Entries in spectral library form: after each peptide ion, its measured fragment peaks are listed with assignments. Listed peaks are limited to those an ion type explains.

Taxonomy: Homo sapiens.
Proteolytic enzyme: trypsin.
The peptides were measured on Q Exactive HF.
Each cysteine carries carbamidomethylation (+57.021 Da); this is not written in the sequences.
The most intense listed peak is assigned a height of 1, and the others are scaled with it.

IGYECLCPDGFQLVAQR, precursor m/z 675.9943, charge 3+
143.1187 / 0.156 [a2]
158.0931 / 0.155 [y1-NH3]
171.1136 / 0.131 [b2]
175.1202 / 0.949 [y1]
270.1103 / 0.331 [internal-PDG]
286.1533 / 0.151 [y2-NH3]
303.1791 / 0.143 [y2]
357.1893 / 0.130 [y3-NH3]
371.1739 / 0.329 [internal-LCP]
374.2169 / 0.786 [y3]
463.2193 / 0.140 [b4]
473.2865 / 1.000 [y4]
545.2382 / 0.128 [internal-PDGFQ]
586.3714 / 0.917 [y5]
623.2501 / 0.180 [b5]
697.4016 / 0.225 [y6-NH3]
714.4281 / 0.881 [y6]
918.5237 / 0.412 [y8]
1033.5419 / 0.193 [y9]
1130.6027 / 0.313 [y10]
Certainty: confident

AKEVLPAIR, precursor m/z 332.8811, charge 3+
70.0662 / 0.811 [imm. P]
72.0819 / 0.197 [imm. V]
84.0456 / 0.107 [imm. E-H2O]
84.0819 / 0.597 [imm. K-NH3]
86.0975 / 1.000 [imm. L/I]
112.0880 / 0.042 [imm. R-NH3]
141.1031 / 0.166 [internal-PA-CO]
158.0936 / 0.098 [y1-NH3]
169.0984 / 0.115 [internal-PA]
175.1202 / 0.480 [y1]
183.1141 / 0.088 [b2-NH3]
200.1407 / 0.136 [b2]
228.6517 / 0.310 [y4++]
271.1786 / 0.093 [y2-NH3]
282.1823 / 0.032 [internal-LPA]
288.2051 / 0.250 [y2]
311.1728 / 0.052 [b3-H2O]
329.1835 / 0.115 [b3]
342.2139 / 0.056 [y3-NH3]
357.2143 / 0.038 [internal-KEV]
359.2422 / 0.340 [y3]
400.2573 / 0.032 [a4]
428.2531 / 0.106 [b4]
439.2678 / 0.057 [y4-NH3]
456.2955 / 0.412 [y4]
Certainty: confident

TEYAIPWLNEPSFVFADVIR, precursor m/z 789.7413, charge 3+
175.1194 / 0.174 [y1]
185.0930 / 0.085 [internal-PS]
185.1289 / 0.059 [internal-AI]
203.1028 / 0.281 [a2]
207.1133 / 0.094 [internal-YA-CO]
216.0993 / 0.057 [internal-NE-CO]
226.0840 / 0.052 [internal-NE-H2O]
228.1350 / 0.074 [internal-LN]
231.0985 / 0.260 [b2]
235.1085 / 0.099 [internal-YA]
244.0927 / 0.054 [internal-NE]
256.1447 / 0.373 [internal-PW-CO]
284.1400 / 0.501 [internal-PW]
314.1507 / 0.065 [internal-PSF-H2O]
332.1601 / 0.070 [internal-PSF]
334.1407 / 0.069 [internal-FAD]
387.2726 / 0.245 [y3]
394.1618 / 0.373 [b3]
397.2244 / 0.189 [internal-IPW]
431.2330 / 0.050 [internal-PSFV]
437.2062 / 0.076 [a4]
447.1893 / 0.119 [b4-H2O]
465.1994 / 0.329 [b4]
502.2997 / 0.107 [y4]
511.2668 / 0.160 [internal-PWLN]
573.3383 / 0.175 [y5]
640.3094 / 0.188 [internal-PWLNE]
720.4057 / 0.562 [y6]
819.4729 / 0.221 [y7]
966.5419 / 0.145 [y8]
1053.5690 / 0.177 [y9]
1150.6272 / 1.000 [y10]
1279.6693 / 0.096 [y11]
1393.7052 / 0.166 [y12]
Certainty: confident